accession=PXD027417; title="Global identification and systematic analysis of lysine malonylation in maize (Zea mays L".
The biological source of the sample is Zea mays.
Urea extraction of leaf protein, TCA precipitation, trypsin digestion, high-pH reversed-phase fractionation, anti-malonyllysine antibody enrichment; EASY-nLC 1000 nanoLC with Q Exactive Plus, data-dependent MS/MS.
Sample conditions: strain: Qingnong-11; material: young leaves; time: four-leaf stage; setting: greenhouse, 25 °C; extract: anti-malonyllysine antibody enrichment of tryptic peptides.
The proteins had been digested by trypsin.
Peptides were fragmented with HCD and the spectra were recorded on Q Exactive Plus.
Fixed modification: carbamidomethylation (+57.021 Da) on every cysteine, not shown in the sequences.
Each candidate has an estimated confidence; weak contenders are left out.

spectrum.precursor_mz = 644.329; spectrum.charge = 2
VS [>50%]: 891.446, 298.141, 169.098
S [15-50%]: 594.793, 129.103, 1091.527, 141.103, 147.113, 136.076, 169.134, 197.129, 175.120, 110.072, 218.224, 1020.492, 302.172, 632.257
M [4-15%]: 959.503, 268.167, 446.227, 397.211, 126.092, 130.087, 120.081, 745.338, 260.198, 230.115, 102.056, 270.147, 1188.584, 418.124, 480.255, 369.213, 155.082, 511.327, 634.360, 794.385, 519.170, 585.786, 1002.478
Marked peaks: 147.113 [y1 +K] | 260.198 [y2 +I] | 634.360 [y5 +CTL] | 891.446 [y7 +PC] | 446.227 [y7^2] | 1020.492 [y8 +E] | 1091.527 [y9 +A] | 1188.584 [y10 +P] | 594.793 [y10^2] | 197.129 [b2 +VP] | 268.167 [b3 +A] | 397.211 [b4 +E] | 129.103 [y1-H2O] | 130.087 [y1-NH3] | 1002.478 [y8-H2O] | 585.786 [y10-H2O^2] | 169.134 [a2] | 369.213 [a4] | 141.103 [int PA-CO] | 169.098 [int PA] | 298.141 [int PAE] | 418.124 [int PCC] | 519.170 [int PCCT] | 632.257 [int PCCTL] | 745.338 [int PCCTLI] | 102.056 [imm. E]
Rank 1: VPAEPCCTLIK
Match probability: 0.99
Mods: only the fixed ones
Formula: C55H94N14O17S2
Monoisotopic mass: 1286.6363 Da
Cleavages seen: 7 of 10
Measured neutral mass: 1286.643 Da